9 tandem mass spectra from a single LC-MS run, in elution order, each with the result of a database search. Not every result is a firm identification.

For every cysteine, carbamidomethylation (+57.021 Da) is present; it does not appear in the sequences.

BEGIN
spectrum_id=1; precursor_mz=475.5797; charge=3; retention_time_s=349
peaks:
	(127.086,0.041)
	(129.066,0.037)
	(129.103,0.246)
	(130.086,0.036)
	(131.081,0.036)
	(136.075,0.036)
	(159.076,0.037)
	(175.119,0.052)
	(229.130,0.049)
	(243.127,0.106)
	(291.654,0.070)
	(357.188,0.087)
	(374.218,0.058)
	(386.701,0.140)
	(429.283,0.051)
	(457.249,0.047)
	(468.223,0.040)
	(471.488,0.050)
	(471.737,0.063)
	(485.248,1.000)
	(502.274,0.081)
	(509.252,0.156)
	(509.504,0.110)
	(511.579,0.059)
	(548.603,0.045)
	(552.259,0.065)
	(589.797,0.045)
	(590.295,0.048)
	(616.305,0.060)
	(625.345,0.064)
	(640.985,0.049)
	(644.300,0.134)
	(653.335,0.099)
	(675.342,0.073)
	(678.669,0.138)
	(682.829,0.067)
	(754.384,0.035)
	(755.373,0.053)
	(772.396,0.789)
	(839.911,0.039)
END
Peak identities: y6 = 675.342; y7 = 772.396; y7^2 = 386.701; b3 = 357.188; b4 = 485.248; b4^2 = 243.127; b5^2 = 291.654; b6 = 653.335; y1-18 = 129.103; y1-17 = 130.086; y7-18 = 754.384; y7-17 = 755.373; y11-18^2 = 590.295; b4-17 = 468.223; a4 = 457.249; a6 = 625.345
First choice: RAEQPAPGEREGK
Estimated confidence: 0.90
Modifications: none | Explained intensity: 65% | Cleavages seen: 5 of 12 | From protein: La ribonucleoprotein 1B (Larp1b, F6U5V1) | Residues whose order the peaks leave open: R1-E3, G8-K13

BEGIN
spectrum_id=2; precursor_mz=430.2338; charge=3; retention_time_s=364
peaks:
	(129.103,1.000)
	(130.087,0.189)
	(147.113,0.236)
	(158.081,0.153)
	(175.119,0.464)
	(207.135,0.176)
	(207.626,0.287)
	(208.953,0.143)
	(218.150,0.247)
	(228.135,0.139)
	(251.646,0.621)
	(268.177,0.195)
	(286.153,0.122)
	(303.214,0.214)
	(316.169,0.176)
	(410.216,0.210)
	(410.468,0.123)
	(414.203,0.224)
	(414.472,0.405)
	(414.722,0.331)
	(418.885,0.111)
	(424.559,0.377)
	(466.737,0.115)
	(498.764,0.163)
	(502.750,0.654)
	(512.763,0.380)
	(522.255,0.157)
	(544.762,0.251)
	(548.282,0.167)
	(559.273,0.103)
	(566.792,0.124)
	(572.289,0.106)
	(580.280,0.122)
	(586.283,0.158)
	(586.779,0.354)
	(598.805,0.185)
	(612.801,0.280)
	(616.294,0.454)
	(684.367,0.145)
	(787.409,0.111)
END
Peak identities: y1 = 175.119; y4^2 = 251.646; y5^2 = 316.169; y8^2 = 502.750; b6 = 787.409; y9-17^2 = 572.289; b2-17 = 268.177; prec-17^3 = 424.559
First choice: KRPFEENRGR
Estimated confidence: 0.90
Modifications: none | Explained intensity: 27% | Cleavages seen: 4 of 9 | From protein: Heterogeneous nuclear ribonucleoprotein U-like protein 1 (Hnrnpul1, Q8VDM6) | Residues whose order the peaks leave open: K1-R2, P3-E5, N7-G9

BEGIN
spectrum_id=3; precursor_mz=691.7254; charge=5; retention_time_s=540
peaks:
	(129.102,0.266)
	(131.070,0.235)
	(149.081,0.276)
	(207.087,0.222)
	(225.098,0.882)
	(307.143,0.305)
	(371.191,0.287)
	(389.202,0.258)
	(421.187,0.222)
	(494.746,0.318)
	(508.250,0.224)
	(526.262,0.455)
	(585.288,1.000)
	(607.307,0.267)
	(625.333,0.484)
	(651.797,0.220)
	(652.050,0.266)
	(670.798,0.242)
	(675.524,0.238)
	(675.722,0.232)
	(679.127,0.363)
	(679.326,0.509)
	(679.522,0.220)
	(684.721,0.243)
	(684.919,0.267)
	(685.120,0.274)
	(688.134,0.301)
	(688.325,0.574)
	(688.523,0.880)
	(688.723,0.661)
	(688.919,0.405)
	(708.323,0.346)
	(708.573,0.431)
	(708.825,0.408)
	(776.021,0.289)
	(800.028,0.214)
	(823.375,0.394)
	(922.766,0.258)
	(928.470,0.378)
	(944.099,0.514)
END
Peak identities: y2 = 307.143; y3 = 421.187; y25^3 = 944.099; b2 = 225.098; b5 = 526.262; b6 = 625.333; b9^2 = 494.746; y1-18 = 129.102; b2-18 = 207.087; b5-18 = 508.250; prec-17^5 = 688.325; int STTV = 389.202; prec-17^5 iso1 = 688.523; prec-17^5 iso2 = 688.723; prec-17^5 iso3 = 688.919
First choice: HSTTVVPEHAAHQGATRPSLENHDQM(ox)SVNCK
Estimated confidence: 0.60

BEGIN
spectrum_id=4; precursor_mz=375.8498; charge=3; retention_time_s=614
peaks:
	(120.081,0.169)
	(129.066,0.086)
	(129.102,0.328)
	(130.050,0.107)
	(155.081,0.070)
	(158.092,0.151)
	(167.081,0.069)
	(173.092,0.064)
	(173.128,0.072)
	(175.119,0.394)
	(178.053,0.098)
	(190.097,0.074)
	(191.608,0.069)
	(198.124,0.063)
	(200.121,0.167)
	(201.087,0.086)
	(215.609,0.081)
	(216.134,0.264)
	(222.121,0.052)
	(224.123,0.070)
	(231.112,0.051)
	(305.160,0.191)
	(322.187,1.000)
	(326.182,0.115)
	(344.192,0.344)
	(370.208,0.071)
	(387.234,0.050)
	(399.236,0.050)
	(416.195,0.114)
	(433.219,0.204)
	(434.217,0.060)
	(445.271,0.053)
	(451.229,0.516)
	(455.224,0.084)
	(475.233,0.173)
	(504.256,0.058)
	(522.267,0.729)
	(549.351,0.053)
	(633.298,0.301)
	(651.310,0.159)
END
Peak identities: y1 = 175.119; y2 = 322.187; y3 = 451.229; y4 = 522.267; y5 = 651.310; b2 = 216.134; b3 = 344.192; b4 = 475.233; y1-17 = 158.092; y2-17 = 305.160; y3-18 = 433.219; y4-18 = 504.256; y5-18 = 633.298; b2-18 = 198.124; b3-18 = 326.182; int EA-28 = 173.092; int EA = 201.087; imm(F) = 120.081
First choice: SKQMEAEFR
Estimated confidence: 0.99
Modifications: none | Explained intensity: 72% | Cleavages seen: 7 of 8 | From protein: Endoribonuclease Dicer (Dicer1, Q8R418) | Residues whose order the peaks leave open: S1-K2

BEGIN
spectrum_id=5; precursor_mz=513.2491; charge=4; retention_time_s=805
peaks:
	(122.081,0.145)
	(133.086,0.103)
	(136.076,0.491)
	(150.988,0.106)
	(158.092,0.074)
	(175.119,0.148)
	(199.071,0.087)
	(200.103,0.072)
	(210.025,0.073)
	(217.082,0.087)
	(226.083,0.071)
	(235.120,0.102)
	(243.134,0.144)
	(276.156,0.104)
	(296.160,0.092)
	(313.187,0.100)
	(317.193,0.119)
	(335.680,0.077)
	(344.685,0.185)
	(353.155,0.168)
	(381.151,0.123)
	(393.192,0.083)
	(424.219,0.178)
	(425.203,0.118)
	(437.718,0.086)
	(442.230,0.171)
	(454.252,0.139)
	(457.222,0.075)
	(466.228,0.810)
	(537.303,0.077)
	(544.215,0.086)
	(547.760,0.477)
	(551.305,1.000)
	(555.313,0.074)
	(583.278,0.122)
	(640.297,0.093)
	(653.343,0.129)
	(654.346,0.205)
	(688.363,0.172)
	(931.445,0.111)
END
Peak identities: y1 = 175.119; y3 = 317.193; y4 = 454.252; y5 = 551.305; y5^2 = 276.156; y6 = 688.363; y6^2 = 344.685; y8^2 = 437.718; y9 = 931.445; y9^2 = 466.228; y10^2 = 547.760; y11^2 = 583.278; y12^2 = 640.297; b2 = 200.103; b3 = 313.187; b4 = 442.230; b5 = 555.313; y1-17 = 158.092; y7-18^2 = 393.192; y9-18^2 = 457.222; b3-17 = 296.160; b4-18 = 424.219; b4-17 = 425.203; b5-18 = 537.303; int SE-18 = 199.071; int SE = 217.082; int HP = 235.120; int LE = 243.134; int GADH = 381.151; imm(Y) = 136.076
First choice: QALEISENAYGADHPHAAR
Estimated confidence: 0.99
Modifications: none | Explained intensity: 83% | Cleavages seen: 14 of 18 | From protein: Nephrocystin-3 (Nphp3, Q7TNH6) | Residues whose order the peaks leave open: Q1-A2, S6-E7, A12-D13

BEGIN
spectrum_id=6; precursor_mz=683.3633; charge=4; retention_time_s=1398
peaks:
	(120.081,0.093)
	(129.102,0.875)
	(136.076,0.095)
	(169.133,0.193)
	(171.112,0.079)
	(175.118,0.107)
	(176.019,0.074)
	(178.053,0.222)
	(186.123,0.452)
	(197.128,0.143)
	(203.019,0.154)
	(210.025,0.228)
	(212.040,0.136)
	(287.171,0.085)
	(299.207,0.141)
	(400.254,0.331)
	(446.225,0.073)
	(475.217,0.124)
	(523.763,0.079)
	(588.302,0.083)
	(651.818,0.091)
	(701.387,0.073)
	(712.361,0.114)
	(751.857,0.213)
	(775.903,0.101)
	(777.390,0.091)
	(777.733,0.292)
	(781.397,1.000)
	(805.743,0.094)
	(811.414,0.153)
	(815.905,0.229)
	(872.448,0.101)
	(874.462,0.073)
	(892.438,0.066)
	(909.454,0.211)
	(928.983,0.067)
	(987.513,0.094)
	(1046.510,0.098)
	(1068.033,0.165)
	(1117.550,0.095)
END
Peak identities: y1 = 175.118; y6 = 781.397; y7 = 909.454; y8 = 1046.510; y8^2 = 523.763; y9 = 1117.550; y11^2 = 651.818; y13^2 = 751.857; y14^2 = 815.905; y15^2 = 872.448; y16^2 = 928.983; y18^2 = 1068.033; y18^3 = 712.361; y20^3 = 777.733; y21^3 = 811.414; b2 = 171.112; b3 = 299.207; b4 = 400.254; b8 = 874.462; y7-18^2 = 446.225; int PV-28 = 169.133; int GK = 186.123; int PV = 197.128; int GKT = 287.171; int PVYD = 475.217; int PVYDL = 588.302; int PVYDLL = 701.387; imm(F) = 120.081; imm(Y) = 136.076
First choice: IGKTPVYDLLKAEGQAHQPNFTFR
Estimated confidence: 0.99
Modifications: none | Explained intensity: 70% | Cleavages seen: 14 of 23 | From protein: RISC-loading complex subunit TARBP2 (Tarbp2, P97473) | Residues whose order the peaks leave open: I1-G2, P5-V6, Y7-D8, A12-E13, G14-Q15, P19-F23

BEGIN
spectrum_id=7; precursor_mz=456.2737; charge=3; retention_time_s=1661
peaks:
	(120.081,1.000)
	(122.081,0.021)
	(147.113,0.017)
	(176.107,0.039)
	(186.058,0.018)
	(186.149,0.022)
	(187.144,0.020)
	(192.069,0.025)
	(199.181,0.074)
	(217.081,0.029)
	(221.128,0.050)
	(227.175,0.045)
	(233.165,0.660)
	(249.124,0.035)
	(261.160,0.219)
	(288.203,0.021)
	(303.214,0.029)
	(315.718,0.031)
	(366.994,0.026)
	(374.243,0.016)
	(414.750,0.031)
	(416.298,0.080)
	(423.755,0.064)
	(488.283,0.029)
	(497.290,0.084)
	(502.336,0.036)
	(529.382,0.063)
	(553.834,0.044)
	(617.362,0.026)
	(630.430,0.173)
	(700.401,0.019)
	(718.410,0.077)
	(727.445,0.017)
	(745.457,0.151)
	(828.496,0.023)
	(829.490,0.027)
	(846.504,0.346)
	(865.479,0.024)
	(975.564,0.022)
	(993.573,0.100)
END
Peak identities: y1 = 147.113; y2 = 303.214; y3 = 416.298; y4 = 529.382; y5 = 630.430; y5^2 = 315.718; y6 = 745.457; y7 = 846.504; y7^2 = 423.755; y8 = 993.573; y8^2 = 497.290; y9^2 = 553.834; b2 = 261.160; b3 = 374.243; y6-18 = 727.445; y7-18 = 828.496; y7-18^2 = 414.750; y8-18 = 975.564; y8-18^2 = 488.283; a2 = 233.165; int LL-28 = 199.181; int TD = 217.081; int FT-28 = 221.128; int LL = 227.175; int FT = 249.124; imm(F) = 120.081
First choice: FLLFTDTLLRK
Estimated confidence: 0.99
Modifications: none | Explained intensity: 90% | Cleavages seen: 9 of 10 | From protein: Endoribonuclease Dicer (Dicer1, Q8R418) | Residues whose order the peaks leave open: F1-L2

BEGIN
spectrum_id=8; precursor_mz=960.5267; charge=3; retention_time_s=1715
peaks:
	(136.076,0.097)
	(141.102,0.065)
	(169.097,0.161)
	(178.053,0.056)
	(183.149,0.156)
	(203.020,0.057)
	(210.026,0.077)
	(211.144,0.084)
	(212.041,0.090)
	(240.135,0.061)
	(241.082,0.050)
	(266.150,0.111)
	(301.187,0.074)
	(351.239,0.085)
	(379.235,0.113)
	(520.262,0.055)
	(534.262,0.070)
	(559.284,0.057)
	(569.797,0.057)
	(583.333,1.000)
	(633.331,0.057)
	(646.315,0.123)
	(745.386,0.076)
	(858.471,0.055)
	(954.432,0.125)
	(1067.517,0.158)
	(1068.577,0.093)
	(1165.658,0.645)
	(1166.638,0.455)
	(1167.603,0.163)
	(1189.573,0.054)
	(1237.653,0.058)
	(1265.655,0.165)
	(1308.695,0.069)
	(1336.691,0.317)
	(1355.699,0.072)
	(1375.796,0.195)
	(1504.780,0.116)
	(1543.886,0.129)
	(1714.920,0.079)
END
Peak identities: y7 = 559.284; y8 = 646.315; y9 = 745.386; y10 = 858.471; y13 = 1165.658; y13^2 = 583.333; y15 = 1375.796; y17 = 1543.886; b7 = 954.432; b8 = 1067.517; b8^2 = 534.262; b10 = 1265.655; b10^2 = 633.331; b11 = 1336.691; b13 = 1504.780; b15 = 1714.920; a10 = 1237.653; a11 = 1308.695; int AP-28 = 141.102; int AP = 169.097; int PI-28 = 183.149; int PI = 211.144; int APA = 240.135; int PAP = 266.150; int PAPI = 379.235; imm(Y) = 136.076
First choice: YYQRLDDLVVAPAPIPPLLVSGGPGSGK
Estimated confidence: 0.90
Modifications: none | Explained intensity: 75% | Cleavages seen: 10 of 27 | From protein: Nephrocystin-3 (Nphp3, Q7TNH6) | Residues whose order the peaks leave open: Y1-D7, P12-A13, P14-I15, P16-L18, G22-K28

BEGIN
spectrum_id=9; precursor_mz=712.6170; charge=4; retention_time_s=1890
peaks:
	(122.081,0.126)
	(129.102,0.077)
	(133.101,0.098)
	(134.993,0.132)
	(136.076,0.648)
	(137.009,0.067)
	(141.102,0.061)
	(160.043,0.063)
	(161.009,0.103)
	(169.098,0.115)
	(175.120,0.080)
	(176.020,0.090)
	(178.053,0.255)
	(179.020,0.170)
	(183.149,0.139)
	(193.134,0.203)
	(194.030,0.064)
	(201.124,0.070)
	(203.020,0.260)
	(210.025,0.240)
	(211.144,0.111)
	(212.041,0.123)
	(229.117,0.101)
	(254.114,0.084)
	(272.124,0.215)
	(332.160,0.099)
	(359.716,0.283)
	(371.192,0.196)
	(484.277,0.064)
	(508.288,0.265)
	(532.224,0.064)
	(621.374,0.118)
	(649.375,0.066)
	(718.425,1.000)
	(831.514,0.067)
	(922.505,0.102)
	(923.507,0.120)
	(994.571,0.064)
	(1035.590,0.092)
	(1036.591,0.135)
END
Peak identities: y1 = 175.120; y4 = 508.288; y5 = 621.374; y6 = 718.425; y6^2 = 359.716; y7 = 831.514; y8 = 994.571; b2 = 229.117; b5 = 532.224; a2 = 201.124; int PA-28 = 141.102; int PA = 169.098; int LP-28 = 183.149; int LP = 211.144; int YPA = 332.160; imm(Y) = 136.076
First choice: LDSTDIYNELKETYPAYLPLYVAR
Estimated confidence: 0.90
Modifications: none | Explained intensity: 51% | Cleavages seen: 8 of 23 | From protein: Tripeptidyl-peptidase 2 (Tpp2, Q64514) | Residues whose order the peaks leave open: L1-D2, S3-D5, I6-A16, Y21-A23

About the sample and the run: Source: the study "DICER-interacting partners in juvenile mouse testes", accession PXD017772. The sample analysed here came from Mus musculus. The study asks which proteins interact with the endonuclease DICER in male germ cells, as part of work on DICER's role in processing pericentric major satellite repeat transcripts during spermatogenesis. DICER was immunoprecipitated from juvenile mouse testis lysate in two replicates and compared with a rabbit IgG control immunoprecipitation. Anti-DICER or rabbit IgG immunoprecipitation from 17–18 dpp testis lysate, on-bead trypsin digestion; Easy-nLC1200 C18 nanoLC, 30 min gradient, Q Exactive HF-X data-dependent HCD top10; Mascot/Proteome Discoverer search. Sample details: material: testis lysate; time: 17-18 days postpartum; treatment: anti-DICER immunoprecipitation; extract: immunoprecipitate, on-bead trypsin digest. Digestion: trypsin. Peptides were fragmented with HCD and the spectra were recorded on Q Exactive HF-X.